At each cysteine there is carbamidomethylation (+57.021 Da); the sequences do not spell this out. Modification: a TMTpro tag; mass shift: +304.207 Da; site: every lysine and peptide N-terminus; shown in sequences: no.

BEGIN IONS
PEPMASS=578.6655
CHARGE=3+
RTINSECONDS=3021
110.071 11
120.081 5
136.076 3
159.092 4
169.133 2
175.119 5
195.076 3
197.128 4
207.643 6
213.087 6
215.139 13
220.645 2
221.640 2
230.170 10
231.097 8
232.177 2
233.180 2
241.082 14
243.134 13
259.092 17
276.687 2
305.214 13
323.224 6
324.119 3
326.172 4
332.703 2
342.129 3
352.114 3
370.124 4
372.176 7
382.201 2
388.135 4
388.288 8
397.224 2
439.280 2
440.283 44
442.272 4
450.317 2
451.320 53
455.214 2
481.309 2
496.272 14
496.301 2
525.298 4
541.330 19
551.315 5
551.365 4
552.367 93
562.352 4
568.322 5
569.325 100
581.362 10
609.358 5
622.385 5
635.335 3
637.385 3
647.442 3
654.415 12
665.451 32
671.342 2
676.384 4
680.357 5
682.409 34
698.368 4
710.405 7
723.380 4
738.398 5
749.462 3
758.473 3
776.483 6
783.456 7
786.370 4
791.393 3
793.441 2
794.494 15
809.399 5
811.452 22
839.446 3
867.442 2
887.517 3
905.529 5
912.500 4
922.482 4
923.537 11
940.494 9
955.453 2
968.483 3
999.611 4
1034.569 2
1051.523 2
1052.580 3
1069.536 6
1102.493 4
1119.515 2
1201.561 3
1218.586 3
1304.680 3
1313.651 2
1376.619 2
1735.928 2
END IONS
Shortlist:
1. TYLEEELTK (almost certain, 99%)
Mods: only the fixed ones
Molecular formula: C66[13C]14H130N12[15N]4O25
Theoretical neutral mass: 1732.9744 Da
Mass error: +0.1 ppm
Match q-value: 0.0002
Measured neutral mass: 1732.975 Da
Fragment annotation: Y immonium = 136.076, int LT-H2O = 197.128, int LT = 215.139, int EE-CO = 231.097, int EE-H2O = 241.082, int LE = 243.134, int EE = 259.092, y2++ = 276.687, whole tag = 305.214, int EEE-H2O = 370.124, int LEE = 372.176, int EEE = 388.135, y1 = 451.320, a2 = 541.330, b2-H2O = 551.315, y2 = 552.367, b2 = 569.325, y3-H2O = 647.442, a3 = 654.415, y3 = 665.451, b3 = 682.409, y4-H2O = 776.483, a4 = 783.456, b4-H2O = 793.441, y4 = 794.494, b4 = 811.452, y5-H2O = 905.529, a5 = 912.500, b5-H2O = 922.482, y5 = 923.537, b5 = 940.494, y6-H2O = 1034.569, b6-H2O = 1051.523, y6 = 1052.580, b6 = 1069.536

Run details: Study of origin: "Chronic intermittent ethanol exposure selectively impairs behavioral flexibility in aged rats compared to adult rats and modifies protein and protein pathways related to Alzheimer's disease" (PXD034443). The sample was taken from Rattus norvegicus. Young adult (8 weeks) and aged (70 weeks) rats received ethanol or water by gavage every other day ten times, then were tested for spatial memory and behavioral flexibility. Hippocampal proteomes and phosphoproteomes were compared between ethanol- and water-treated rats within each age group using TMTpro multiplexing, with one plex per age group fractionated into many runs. Protease: trypsin. MS/MS acquired on Q Exactive HF.